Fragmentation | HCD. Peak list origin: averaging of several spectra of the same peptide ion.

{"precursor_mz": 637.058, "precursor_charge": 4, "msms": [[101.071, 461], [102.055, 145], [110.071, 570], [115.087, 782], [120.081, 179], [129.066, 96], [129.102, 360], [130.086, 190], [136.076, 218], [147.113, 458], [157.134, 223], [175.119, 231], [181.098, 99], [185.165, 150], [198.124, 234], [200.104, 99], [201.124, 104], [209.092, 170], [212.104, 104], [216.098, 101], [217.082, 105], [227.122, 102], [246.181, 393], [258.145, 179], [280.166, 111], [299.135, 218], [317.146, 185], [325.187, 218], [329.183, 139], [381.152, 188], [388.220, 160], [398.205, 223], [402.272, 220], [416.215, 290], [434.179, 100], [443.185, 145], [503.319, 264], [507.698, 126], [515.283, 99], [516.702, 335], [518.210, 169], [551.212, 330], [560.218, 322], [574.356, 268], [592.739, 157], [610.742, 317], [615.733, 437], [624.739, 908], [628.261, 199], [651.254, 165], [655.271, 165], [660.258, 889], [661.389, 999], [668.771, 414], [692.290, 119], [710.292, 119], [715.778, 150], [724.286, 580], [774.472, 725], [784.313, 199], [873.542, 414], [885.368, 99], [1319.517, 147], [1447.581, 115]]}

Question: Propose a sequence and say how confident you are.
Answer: NEHHHETM[+15.9949]SEAQPQVISATGVVK (prob. 99%)

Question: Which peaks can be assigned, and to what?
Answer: 147.113 (y1+); 246.181 (y2+); 402.272 (y4+); 503.319 (y5+); 574.356 (y6+); 661.389 (y7+); 774.472 (y8+); 873.542 (y9+); 381.152 (b3+); 518.210 (b4+); 655.271 (b5+); 784.313 (b6+); 885.368 (b7+); 443.185 (b7++); 516.702 (b8++); 560.218 (b9++); 624.739 (b10++); 1319.517 (b11+); 660.258 (b11++); 724.286 (b12++); 129.102 (y1-H2O+); 130.086 (y1-NH3+); 434.179 (b7-H2O++); 507.698 (b8-H2O++); 551.212 (b9-H2O++); 615.733 (b10-H2O++); 651.254 (b11-H2O++); 715.778 (b12-NH3++); 216.098 (a2+); 200.104 (internal AQ); 201.124 (internal IS); 217.082 (internal SE); 258.145 (internal TGV); 317.146 (internal SATG); 325.187 (internal PQV); 329.183 (internal ATGV); 101.071 (imm. Q); 102.055 (imm. E); 110.071 (imm. H)

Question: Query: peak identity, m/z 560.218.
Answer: Peak m/z 560.218 -> b9++: the first 9 residues (NEHHHETMS), charge 2+.

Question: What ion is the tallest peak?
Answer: m/z 661.389 is due to y7+, that is, the last 7 residues (SATGVVK), charge 1+.

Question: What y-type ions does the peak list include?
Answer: y1, y2, y4, y5, y6, y7, y8 and y9.

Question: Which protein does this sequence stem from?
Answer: Cation efflux system protein CusF (cusF, P77214), residues 23 to 45.